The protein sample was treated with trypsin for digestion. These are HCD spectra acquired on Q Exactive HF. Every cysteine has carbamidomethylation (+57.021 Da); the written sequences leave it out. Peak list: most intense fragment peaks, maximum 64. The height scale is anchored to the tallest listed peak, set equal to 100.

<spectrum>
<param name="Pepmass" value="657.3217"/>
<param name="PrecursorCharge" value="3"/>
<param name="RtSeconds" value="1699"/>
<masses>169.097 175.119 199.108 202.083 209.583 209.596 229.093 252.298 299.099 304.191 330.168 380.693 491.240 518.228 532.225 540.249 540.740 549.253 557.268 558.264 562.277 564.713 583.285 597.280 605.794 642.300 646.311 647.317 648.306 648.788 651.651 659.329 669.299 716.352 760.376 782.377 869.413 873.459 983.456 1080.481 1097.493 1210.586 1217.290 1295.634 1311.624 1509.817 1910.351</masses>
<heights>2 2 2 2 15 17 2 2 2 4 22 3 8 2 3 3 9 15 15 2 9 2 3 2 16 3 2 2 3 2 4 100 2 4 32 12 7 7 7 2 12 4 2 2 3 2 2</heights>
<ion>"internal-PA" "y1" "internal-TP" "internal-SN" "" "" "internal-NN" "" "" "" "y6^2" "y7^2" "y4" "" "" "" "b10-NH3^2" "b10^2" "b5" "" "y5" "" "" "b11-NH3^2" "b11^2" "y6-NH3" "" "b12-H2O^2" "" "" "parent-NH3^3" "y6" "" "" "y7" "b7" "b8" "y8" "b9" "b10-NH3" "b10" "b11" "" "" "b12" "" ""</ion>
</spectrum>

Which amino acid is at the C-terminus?
Arginine, written R.

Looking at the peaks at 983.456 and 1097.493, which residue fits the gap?
The spacing comes out at 114.037. That corresponds to asparagine (N), residue mass 114.043.

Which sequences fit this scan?
LGDRDPQSNNLTPAAMNR
How sure: almost certain

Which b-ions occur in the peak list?
b5, b7, b8, b9, b10, b11 and b12.